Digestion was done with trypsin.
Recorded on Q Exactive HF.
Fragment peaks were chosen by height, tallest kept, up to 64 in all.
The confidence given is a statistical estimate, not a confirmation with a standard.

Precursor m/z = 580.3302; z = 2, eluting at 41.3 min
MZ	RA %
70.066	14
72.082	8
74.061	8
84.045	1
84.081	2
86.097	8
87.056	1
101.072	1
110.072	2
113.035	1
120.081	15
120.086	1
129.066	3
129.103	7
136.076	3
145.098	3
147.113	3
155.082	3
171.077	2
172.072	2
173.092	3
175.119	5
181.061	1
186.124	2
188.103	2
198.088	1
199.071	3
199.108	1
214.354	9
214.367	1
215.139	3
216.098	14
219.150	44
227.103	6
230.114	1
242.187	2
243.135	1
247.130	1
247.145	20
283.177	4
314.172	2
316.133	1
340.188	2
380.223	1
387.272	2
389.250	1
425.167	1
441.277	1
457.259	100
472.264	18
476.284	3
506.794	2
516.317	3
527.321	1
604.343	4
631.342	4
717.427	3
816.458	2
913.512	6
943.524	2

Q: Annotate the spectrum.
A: 175.119 = y1+; 387.272 = y3+; 516.317 = y4+; 631.342 = y5+; 380.223 = y6++; 816.458 = y7+; 913.512 = y8+; 457.259 = y8++; 506.794 = y9++; 247.145 = b2+; 219.150 = a2+; 155.082 = PG internal; 186.124 = GK internal; 283.177 = PGK internal; 70.066 = imm(P); 72.082 = imm(V); 84.045 = imm(E-H2O); 84.081 = imm(K-NH3); 86.097 = imm(L/I); 120.081 = imm(F)

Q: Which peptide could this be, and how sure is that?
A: FVPGKDEVIR
Assignment confidence: high, 99%
Competing matches: -

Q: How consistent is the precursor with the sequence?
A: +5.3 ppm, based on a calculated m/z of 580.3271.